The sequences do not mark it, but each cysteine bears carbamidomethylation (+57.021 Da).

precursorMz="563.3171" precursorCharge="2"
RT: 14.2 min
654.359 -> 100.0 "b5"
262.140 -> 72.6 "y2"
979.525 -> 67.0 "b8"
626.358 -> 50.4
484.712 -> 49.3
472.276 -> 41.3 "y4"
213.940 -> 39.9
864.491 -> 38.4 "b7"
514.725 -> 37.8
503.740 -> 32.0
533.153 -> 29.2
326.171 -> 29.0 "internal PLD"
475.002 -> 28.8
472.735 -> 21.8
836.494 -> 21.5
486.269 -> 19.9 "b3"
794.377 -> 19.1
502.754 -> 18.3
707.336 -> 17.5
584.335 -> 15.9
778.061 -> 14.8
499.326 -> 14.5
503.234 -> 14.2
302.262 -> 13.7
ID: K(lac)REPAPLDK
Confidence: 90%
Lower-ranked matches: none
Mods: lactylation on K1
Chemical formula: C49H84N14O16
Monoisotopic mass: 1124.6190 Da
Backbone bonds with an ion: 4 of 8
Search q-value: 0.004
From protein: Genetic suppressor element 1 (GSE1, Q14687)
Protein positions: 640-648
Species: Homo sapiens

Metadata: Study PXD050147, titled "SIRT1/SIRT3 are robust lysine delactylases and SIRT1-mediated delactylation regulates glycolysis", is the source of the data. Organism of origin: Homo sapiens. HepG2 cell lysates were digested in solution with trypsin. Peptides were enriched with pan anti-Kla or pan anti-Kac antibody beads in NETN buffer, eluted with 0.1% TFA, and analysed label-free on a Q Exactive HF. Recorded for this sample: strain: HepG2; material: cells; health: hepatoblastoma; genotype: SIRT1 knockout; extract: lysine lactylation peptide enrichment (pan anti-Kla). The peptides result from digestion with trypsin. Mass spectrometer Q Exactive HF, fragmentation HCD.